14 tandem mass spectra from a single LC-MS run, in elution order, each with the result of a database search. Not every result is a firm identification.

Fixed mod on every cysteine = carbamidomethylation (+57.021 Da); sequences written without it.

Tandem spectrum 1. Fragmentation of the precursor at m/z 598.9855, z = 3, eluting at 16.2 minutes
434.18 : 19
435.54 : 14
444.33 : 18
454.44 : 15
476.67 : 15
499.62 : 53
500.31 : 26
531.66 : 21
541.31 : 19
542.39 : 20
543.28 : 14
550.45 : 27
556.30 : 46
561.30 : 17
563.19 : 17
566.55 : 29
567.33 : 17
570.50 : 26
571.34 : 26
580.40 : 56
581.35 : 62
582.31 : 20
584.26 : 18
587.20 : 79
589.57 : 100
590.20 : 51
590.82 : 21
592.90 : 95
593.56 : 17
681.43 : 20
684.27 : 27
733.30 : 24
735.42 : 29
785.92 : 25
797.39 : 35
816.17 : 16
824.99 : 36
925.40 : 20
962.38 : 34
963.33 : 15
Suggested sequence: RSSSLTTHQIIHTGEK [high, 99%]
Precursor error: -2.1 ppm
Cleavages seen: 7 of 15
Annotation:
434.18: y_4
499.62: b_9++
531.66: y_9++
556.30: b_10++
571.34: y_5
592.90: prec-H2O+++
681.43: b_12++
684.27: y_6
733.30: b_7
797.39: y_7
824.99: b_15++
925.40: y_8

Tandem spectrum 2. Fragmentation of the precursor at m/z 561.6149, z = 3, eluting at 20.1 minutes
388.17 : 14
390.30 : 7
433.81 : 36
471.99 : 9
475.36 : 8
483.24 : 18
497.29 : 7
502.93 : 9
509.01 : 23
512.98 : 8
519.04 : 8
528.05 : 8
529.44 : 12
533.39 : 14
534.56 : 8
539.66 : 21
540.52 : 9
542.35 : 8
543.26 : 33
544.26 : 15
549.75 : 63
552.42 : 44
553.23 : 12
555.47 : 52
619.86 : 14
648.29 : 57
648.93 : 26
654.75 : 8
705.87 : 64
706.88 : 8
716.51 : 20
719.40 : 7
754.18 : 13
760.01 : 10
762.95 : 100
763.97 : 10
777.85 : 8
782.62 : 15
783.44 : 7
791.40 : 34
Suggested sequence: TGNN[Deamidated]GCLVSPHIREK [high, 98%]
Precursor error: +1.3 ppm
Cleavages seen: 9 of 14
Annotation:
388.17: b_4
390.30: y_6++
433.81: y_7++
483.24: y_8++
512.98: b_14+++
528.05: y_14+++
619.86: y_10++
648.29: y_11++
705.87: y_12++
760.01: b_14-H2O++
762.95: y_13++
791.40: y_14++

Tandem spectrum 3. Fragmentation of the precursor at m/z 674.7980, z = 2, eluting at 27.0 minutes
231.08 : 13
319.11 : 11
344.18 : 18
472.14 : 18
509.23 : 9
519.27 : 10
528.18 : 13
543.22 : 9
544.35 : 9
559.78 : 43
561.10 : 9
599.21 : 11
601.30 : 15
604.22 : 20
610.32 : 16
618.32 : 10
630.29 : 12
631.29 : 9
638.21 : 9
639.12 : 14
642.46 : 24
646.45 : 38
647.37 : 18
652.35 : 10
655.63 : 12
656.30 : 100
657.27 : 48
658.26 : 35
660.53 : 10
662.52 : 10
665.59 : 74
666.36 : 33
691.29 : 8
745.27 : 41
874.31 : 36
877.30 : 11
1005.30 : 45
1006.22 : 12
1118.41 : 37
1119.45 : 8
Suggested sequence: MVIMESGESAASH [high, 99%]
Precursor error: +1.2 ppm
Cleavages seen: 7 of 12
Annotation:
231.08: b_2
344.18: b_3
472.14: y_5
559.78: y_11++
601.30: y_6
604.22: b_5
658.26: y_7
665.59: prec-H2O++
691.29: b_6
745.27: y_8
874.31: y_9
877.30: b_8
1005.30: y_10
1006.22: y_10 isotope
1118.41: y_11
1119.45: y_11 isotope

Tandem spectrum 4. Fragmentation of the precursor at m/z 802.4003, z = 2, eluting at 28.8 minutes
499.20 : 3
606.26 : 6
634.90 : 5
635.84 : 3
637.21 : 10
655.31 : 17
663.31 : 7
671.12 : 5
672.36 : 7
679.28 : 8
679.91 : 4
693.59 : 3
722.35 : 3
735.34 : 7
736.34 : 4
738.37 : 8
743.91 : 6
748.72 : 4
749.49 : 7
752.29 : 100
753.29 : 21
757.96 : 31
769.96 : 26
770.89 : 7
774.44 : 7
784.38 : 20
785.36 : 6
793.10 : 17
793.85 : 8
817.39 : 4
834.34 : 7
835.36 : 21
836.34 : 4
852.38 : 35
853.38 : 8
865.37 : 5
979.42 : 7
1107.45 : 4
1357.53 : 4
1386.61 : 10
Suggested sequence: FVSYQNIPTHQAQA [high, 99%]
Precursor error: +4.4 ppm
Cleavages seen: 8 of 13
Annotation:
637.21: y_6-H2O
655.31: y_6
679.28: y_12++
722.35: b_6-NH3
735.34: y_7-NH3
736.34: y_7-NH3 isotope
752.29: y_7
753.29: y_7 isotope
757.96: b_13++
793.10: prec-H2O++
834.34: b_7-H2O
835.36: b_7-NH3
836.34: b_7-NH3 isotope
852.38: b_7
853.38: b_7 isotope
865.37: y_8
979.42: y_9
1107.45: y_10
1357.53: y_12
1386.61: b_12

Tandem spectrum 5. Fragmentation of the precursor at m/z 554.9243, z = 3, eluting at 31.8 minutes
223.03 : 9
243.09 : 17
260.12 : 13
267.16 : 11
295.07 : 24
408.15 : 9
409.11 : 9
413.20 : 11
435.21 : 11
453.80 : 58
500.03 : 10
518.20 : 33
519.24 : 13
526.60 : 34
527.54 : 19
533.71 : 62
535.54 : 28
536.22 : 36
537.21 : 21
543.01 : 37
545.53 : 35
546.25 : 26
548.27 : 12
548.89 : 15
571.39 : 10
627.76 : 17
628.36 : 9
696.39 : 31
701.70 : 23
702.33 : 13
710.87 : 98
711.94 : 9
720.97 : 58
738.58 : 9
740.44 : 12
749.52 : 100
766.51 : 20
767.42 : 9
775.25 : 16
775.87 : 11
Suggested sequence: IESYLHNHFIGEGM[Oxidation] [fairly high, 90%]
Precursor error: +0.2 ppm
Cleavages seen: 6 of 13
Annotation:
223.03: y_2
243.09: b_2
409.11: y_4
571.39: b_9++
627.76: b_10++
710.87: y_12++
720.97: b_12++
740.44: b_13-H2O++
749.52: b_13++
775.25: y_13++

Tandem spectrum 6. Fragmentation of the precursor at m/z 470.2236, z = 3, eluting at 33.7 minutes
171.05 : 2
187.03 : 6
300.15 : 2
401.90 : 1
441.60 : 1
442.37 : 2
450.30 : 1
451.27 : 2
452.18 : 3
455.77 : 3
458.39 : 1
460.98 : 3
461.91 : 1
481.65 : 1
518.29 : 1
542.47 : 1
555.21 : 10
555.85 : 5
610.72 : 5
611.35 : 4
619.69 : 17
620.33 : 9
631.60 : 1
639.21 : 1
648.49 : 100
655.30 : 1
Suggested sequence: IGEFCFHEIEK [high, 99%]
Precursor error: -0.2 ppm
Cleavages seen: 3 of 10
Annotation:
171.05: b_2
555.21: y_8++
610.72: y_9-H2O++
619.69: y_9++
648.49: y_10++

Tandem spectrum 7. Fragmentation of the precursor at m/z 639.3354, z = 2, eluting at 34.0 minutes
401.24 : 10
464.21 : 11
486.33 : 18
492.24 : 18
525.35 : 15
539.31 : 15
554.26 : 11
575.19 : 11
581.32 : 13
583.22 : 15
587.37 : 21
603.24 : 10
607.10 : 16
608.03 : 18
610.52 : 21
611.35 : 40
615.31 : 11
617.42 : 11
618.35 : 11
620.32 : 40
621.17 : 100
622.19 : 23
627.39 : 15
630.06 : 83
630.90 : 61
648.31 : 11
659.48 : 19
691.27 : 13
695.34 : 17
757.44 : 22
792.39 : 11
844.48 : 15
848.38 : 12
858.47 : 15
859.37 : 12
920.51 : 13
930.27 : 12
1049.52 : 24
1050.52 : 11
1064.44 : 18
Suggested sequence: VEYEGITPELK [medium, 80%]
Annotation:
486.33: y_4
525.35: y_9++
587.37: y_5
630.06: prec-H2O++
691.27: b_6
757.44: y_7
792.39: b_7
1049.52: y_9
1050.52: y_9 isotope

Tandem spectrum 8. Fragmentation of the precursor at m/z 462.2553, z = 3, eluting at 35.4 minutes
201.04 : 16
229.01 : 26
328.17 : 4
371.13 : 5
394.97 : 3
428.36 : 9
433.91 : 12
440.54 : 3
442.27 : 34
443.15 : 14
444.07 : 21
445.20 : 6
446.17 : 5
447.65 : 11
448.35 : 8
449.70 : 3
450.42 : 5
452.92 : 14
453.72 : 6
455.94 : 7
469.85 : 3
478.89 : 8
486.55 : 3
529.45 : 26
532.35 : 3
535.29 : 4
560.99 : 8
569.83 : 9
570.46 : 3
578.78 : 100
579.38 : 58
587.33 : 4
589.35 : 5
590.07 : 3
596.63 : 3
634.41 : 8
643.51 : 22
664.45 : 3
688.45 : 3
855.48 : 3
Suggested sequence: VEVTTPVHDFLK [fairly high, 90%]
Precursor error: +3.1 ppm
Cleavages seen: 5 of 11
Annotation:
201.04: a_2
229.01: b_2
328.17: b_3
428.36: y_7++
478.89: y_8++
529.45: y_9++
569.83: y_10-H2O++
578.78: y_10++
634.41: y_11-H2O++
643.51: y_11++
855.48: y_7

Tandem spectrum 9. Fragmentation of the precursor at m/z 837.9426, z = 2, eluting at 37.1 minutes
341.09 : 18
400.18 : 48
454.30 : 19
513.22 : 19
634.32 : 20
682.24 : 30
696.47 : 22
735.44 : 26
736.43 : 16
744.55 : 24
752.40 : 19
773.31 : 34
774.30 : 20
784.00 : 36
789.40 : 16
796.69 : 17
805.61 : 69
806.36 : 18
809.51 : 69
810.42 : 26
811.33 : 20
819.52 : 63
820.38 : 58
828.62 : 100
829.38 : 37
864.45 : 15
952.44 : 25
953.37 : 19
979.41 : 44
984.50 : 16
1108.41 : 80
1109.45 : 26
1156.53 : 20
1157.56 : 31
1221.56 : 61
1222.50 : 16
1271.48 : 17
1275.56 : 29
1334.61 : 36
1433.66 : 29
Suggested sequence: IQVLLEDETTESAVK [high, 99%]
Precursor error: -1.0 ppm
Cleavages seen: 9 of 14
Annotation:
341.09: b_3
454.30: b_4
634.32: y_6
696.47: b_6
735.44: y_7
736.43: y_7 isotope
828.62: prec-H2O++
864.45: y_8
979.41: y_9
1108.41: y_10
1109.45: y_10 isotope
1221.56: y_11
1222.50: y_11 isotope
1271.48: b_11
1334.61: y_12
1433.66: y_13

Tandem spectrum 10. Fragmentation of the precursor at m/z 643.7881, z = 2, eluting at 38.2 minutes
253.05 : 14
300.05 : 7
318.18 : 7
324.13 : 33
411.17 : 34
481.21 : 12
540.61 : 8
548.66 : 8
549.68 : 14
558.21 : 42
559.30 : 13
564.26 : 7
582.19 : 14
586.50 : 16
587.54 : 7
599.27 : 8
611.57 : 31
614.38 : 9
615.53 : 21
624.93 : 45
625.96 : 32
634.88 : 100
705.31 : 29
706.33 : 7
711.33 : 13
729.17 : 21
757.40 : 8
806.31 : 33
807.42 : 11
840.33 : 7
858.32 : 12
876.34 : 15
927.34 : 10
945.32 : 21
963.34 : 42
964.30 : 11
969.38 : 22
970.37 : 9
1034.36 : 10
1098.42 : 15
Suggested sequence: STEYTFFSAPH [high, 99%]
Precursor error: +0.1 ppm
Cleavages seen: 8 of 10
Annotation:
253.05: y_2
300.05: b_3-H2O
318.18: b_3
324.13: y_3
411.17: y_4
481.21: b_4
540.61: y_9-H2O++
549.68: y_9++
558.21: y_5
559.30: y_5 isotope
564.26: b_5-H2O
582.19: b_5
634.88: prec-H2O++
705.31: y_6
706.33: y_6 isotope
711.33: b_6-H2O
729.17: b_6
806.31: y_7
807.42: y_7 isotope
858.32: b_7-H2O
876.34: b_7
945.32: b_8-H2O
963.34: b_8
964.30: b_8 isotope
969.38: y_8
970.37: y_8 isotope
1034.36: b_9
1098.42: y_9

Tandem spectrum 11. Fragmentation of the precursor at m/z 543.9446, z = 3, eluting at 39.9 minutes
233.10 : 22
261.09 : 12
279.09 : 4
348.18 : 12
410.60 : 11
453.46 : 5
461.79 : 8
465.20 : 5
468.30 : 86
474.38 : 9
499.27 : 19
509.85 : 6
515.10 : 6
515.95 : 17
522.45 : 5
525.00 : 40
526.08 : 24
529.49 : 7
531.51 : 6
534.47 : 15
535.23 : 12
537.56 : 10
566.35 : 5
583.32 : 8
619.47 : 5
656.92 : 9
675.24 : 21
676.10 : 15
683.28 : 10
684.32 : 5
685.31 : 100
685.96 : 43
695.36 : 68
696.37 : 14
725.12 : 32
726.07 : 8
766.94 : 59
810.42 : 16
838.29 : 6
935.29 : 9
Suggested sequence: PYGFFAHDPVNLPR [high, 99%]
Precursor error: +1.2 ppm
Cleavages seen: 9 of 13
Annotation:
233.10: a_2
261.09: b_2
348.18: y_6++
410.60: b_7++
465.20: b_4
468.30: b_8++
474.38: y_8++
499.27: y_4
509.85: y_9++
566.35: b_10++
583.32: y_10++
656.92: y_11++
683.28: b_6
684.32: b_6 isotope
685.31: y_12++
695.36: y_6
696.37: y_6 isotope
766.94: y_13++
810.42: y_7
935.29: b_8

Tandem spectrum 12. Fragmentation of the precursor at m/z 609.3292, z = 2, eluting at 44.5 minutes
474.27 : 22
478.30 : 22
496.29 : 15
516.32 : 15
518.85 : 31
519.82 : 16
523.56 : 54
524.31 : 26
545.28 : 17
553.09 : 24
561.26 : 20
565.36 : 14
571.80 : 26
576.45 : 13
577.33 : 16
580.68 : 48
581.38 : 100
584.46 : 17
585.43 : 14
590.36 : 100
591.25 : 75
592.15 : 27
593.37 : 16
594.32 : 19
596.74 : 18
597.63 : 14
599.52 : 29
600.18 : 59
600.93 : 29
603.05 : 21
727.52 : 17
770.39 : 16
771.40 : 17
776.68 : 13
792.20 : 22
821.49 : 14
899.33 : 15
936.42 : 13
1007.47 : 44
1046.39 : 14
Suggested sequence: PIADFLSVAER [fairly high, 85%]
Precursor error: -1.1 ppm
Cleavages seen: 5 of 10
Annotation:
474.27: y_4
561.26: y_5
600.18: prec-H2O++
821.49: y_7
936.42: y_8
1007.47: y_9

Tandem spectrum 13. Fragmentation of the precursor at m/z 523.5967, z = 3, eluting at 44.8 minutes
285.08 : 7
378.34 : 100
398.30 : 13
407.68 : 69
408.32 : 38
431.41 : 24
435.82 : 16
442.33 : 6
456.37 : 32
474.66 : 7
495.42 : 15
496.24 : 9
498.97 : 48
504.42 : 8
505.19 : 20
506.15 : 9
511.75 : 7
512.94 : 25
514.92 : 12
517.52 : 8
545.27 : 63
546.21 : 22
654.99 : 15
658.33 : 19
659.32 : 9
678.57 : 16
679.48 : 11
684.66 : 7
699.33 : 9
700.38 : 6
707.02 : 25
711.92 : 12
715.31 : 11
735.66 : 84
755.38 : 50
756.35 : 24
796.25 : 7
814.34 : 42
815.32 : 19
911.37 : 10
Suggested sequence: VGYHLEDPLFHLE [high, 99%]
Precursor error: +0.7 ppm
Cleavages seen: 9 of 12
Annotation:
378.34: y_6++
398.30: y_3
407.68: b_7++
435.82: y_7++
456.37: b_8++
474.66: b_12+++
512.94: b_9++
545.27: y_4
546.21: y_4 isotope
654.99: b_11++
658.33: y_5
659.32: y_5 isotope
699.33: b_6
707.02: y_11++
735.66: y_12++
755.38: y_6
756.35: y_6 isotope
796.25: b_7-H2O
814.34: b_7
815.32: b_7 isotope
911.37: b_8

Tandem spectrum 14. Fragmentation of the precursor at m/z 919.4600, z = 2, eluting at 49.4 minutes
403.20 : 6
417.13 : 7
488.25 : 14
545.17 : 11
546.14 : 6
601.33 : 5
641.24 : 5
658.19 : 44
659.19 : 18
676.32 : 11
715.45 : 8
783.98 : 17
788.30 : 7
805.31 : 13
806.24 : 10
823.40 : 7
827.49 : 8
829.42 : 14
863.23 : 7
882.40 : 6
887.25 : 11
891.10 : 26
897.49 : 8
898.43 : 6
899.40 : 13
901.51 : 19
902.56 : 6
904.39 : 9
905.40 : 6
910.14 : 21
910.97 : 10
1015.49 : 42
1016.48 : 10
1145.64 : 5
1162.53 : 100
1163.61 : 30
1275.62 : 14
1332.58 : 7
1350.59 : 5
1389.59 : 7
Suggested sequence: EN[Deamidated]GFNIFVSNNIALER [high, 98%]
Precursor error: +2.6 ppm
Cleavages seen: 9 of 15
Annotation:
417.13: y_3
488.25: y_4
545.17: b_5-H2O
601.33: y_5
658.19: b_6-H2O
676.32: b_6
715.45: y_6
805.31: b_7-H2O
823.40: b_7
829.42: y_7
899.40: y_8-NH3
904.39: b_8-H2O
1015.49: y_9
1016.48: y_9 isotope
1145.64: y_10-NH3
1162.53: y_10
1163.61: y_10 isotope
1275.62: y_11
1332.58: b_12-H2O
1350.59: b_12
1389.59: y_12

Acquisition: Experimental condition: run type: standard; material: synthetic tryptic peptide pool. Measured on Orbitrap Fusion ETD (CID). Fragments were measured at unit resolution, so match them within 0.5 m/z. No biological sample was used; the peptides were synthesised.